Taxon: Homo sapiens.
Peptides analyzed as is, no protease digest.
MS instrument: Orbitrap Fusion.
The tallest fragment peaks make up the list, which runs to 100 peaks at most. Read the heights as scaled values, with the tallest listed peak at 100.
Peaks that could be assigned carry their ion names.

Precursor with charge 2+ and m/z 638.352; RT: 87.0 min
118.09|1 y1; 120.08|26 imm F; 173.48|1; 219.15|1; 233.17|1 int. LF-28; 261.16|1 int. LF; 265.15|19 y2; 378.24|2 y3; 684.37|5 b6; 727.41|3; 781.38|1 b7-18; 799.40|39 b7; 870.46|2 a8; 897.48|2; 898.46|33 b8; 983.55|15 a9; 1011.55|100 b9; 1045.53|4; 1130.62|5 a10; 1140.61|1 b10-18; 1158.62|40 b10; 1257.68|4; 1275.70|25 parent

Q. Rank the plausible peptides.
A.
1) ALIRDDDVLFV	near certain